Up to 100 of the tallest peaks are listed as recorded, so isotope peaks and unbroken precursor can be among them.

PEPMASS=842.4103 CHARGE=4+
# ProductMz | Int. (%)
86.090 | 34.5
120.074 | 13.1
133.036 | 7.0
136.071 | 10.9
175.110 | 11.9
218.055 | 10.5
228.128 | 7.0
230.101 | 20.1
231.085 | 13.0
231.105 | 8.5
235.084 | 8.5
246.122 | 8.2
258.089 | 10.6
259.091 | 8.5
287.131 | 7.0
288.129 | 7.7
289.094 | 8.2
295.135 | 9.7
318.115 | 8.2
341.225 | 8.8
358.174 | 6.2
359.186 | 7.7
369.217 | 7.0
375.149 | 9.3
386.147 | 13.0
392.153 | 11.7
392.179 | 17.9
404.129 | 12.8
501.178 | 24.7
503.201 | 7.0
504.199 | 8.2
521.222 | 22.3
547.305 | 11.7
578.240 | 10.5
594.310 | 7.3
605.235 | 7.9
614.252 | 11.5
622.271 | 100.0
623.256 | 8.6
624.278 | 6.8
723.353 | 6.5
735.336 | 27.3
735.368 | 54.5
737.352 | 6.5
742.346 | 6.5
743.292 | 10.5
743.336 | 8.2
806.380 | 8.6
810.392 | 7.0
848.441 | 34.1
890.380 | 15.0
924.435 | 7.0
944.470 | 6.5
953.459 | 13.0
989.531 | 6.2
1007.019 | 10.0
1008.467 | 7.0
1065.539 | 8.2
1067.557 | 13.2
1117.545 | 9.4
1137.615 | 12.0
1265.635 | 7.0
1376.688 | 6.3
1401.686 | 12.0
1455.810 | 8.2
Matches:
#1 AGLPC(+57.02)QDLEFVQFHPTGIYGAGC(+57.02)LITEGC(+57.02)R	0.60
#2 something unlisted	0.40
Precursor neutral mass: 3365.612 Da
Peak identities: 622.271 y5 | 735.368 y6 | 848.441 y7 | 521.222 y4 | 392.179 y3 | 404.129 int C(+57.02)QD | 375.149 y3-NH3 | 504.199 y4-NH3 | 605.235 y5-NH3 | 369.217 int PTGI | 503.201 y4-H2O | 810.392 y28⁴⁺ | 1008.467 y8

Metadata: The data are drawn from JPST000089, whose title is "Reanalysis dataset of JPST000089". This sample is of Homo sapiens origin. Sample details: strain: TIG-120; material: dermal fibroblast cells. Protease for the digest: trypsin. Spectrometer: TripleTOF 5600.